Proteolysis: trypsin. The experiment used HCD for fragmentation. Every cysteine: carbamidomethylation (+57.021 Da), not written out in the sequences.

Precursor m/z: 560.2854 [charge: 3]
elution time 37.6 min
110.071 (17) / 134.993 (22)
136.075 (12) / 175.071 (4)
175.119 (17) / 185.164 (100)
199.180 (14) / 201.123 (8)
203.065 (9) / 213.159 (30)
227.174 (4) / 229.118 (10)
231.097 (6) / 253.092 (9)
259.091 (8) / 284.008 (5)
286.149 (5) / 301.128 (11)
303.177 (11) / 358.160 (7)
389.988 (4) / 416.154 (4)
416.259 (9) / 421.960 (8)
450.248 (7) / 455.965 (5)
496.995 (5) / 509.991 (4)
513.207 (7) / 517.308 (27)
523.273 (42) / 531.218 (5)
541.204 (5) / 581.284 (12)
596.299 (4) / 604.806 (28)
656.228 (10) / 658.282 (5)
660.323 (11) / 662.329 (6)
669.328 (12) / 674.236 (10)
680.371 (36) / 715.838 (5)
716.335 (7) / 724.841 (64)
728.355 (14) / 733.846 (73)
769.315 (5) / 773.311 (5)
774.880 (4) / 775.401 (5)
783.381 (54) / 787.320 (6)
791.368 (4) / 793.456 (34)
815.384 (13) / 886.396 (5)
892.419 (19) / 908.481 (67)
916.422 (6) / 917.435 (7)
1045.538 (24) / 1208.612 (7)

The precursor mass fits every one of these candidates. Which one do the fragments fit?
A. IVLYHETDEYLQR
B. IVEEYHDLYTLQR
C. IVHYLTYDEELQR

Answer: B
Matches (b and y ions) = 6 for A, 16 for B and 6 for C.

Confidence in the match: very high, 99%
Peak labels: a2 (185.164) | y11++ (733.846) | y7 (908.481) | y11-H2O++ (724.841) | y12++ (783.381) | y8++ (523.273) | y5 (680.371) | y6 (793.456) | b2 (213.159) | y9++ (604.806) | y4 (517.308) | y8 (1045.538) | immonium H (110.071) | y1 (175.119) | immonium Y (136.075) | y10++ (669.328) | y2 (303.177) | y10-H2O++ (660.323) | internal YH (301.128) | internal VE (229.118) | y3 (416.259) | internal HD (253.092) | internal VE-CO (201.123) | internal EE (259.091) | internal VEE (358.160) | y9 (1208.612) | internal EE-CO (231.097) | b7 (886.396) | y2-NH3 (286.149) | internal YHD (416.154)